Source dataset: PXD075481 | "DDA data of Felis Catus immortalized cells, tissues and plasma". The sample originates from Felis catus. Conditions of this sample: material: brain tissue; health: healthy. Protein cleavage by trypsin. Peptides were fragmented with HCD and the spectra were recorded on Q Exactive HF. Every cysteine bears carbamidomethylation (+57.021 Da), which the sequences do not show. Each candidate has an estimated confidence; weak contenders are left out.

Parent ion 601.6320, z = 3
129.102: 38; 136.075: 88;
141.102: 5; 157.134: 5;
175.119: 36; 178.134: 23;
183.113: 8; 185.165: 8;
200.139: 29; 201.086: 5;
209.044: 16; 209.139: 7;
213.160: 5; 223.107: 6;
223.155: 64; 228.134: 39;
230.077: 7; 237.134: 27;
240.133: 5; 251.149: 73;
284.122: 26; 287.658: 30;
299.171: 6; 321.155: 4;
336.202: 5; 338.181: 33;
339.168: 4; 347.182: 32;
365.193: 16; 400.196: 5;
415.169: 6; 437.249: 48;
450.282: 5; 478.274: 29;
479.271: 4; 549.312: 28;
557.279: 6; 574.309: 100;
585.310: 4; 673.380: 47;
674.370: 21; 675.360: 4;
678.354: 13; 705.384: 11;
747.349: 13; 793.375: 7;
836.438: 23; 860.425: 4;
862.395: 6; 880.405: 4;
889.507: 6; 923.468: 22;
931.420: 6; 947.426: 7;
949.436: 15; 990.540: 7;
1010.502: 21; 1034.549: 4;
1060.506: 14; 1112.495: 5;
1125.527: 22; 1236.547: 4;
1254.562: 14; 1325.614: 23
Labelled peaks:
mz,ion
175.119,y1
338.181,y2
437.249,y3
574.309,y4
287.658,y4^2+
673.380,y5
836.438,y6
923.468,y7
1010.502,y8
1125.527,y9
1254.562,y10
1325.614,y11
251.149,b2
365.193,b3
478.274,b4
549.312,b5
678.354,b6
793.375,b7
880.405,b8
321.155,y2-NH3
557.279,y4-NH3
1236.547,y10-H2O
347.182,b3-H2O
862.395,b8-H2O
949.436,b9-H2O
1112.495,b10-H2O
223.155,a2
450.282,a4
200.139,internal LN-CO
201.086,internal AE
209.139,internal VH-CO
228.134,internal LN
237.134,internal VH
299.171,internal NLA
336.202,internal VHV
400.196,internal YVH
136.075,immonium Y
Peptide: HLNLAEN(+0.98)SSYVHVYR, probability 0.99
Formula: C80H119N23O25
Precursor error: -0.3 ppm
Intensity explained: 78%
Source protein: F-BAR domain-containing protein (PACSIN1, A0ABI8A0G8)
Taxon: Felis catus
Measured neutral mass: 1801.874 Da